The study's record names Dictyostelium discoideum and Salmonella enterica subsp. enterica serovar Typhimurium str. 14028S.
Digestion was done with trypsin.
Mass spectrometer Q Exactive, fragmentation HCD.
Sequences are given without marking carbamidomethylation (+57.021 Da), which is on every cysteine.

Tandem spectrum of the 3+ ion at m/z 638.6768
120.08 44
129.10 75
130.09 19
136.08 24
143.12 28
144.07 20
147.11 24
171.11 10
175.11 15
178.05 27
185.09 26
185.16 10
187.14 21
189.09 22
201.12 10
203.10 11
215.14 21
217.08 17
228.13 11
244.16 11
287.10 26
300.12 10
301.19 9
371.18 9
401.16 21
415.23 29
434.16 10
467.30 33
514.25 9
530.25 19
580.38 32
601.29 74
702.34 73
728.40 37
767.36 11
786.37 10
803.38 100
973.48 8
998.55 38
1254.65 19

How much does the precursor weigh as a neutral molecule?
Computed: 1913.009 Da. Method: (m/z − 1.00728) × 3.

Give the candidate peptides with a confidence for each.
DTTTLKPLAGITTADNGPK
Match probability: 0.99
Close rivals: none

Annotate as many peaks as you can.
{"147.11": "y1", "244.16": "y2", "301.19": "y3", "415.23": "y4", "530.25": "y5", "601.29": "y6", "702.34": "y7", "803.38": "y8", "1254.65": "y13", "217.08": "b2", "998.55": "b10", "129.10": "y1-H2O", "130.09": "y1-NH3", "300.12": "b3-H2O", "401.16": "b4-H2O", "514.25": "b5-H2O", "189.09": "a2", "143.12": "internal GI-CO", "171.11": "internal GI", "175.11": "internal TT-CO", "185.09": "internal TT-H2O", "187.14": "internal TL-CO", "203.10": "internal TT", "215.14": "internal TL", "287.10": "internal DNG"}

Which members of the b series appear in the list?
b2 and b10.

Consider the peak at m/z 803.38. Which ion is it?
m/z 803.38 is due to y8, that is, the last 8 residues (TTADNGPK), charge 1+.

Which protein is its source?
Acyl-coenzyme A oxidase (DDB_G0270990, Q55CT6, Dictyostelium discoideum), residues 266 to 284.

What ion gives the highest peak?
m/z 803.38 corresponds to y8, i.e. the last 8 residues (TTADNGPK), charge 1+.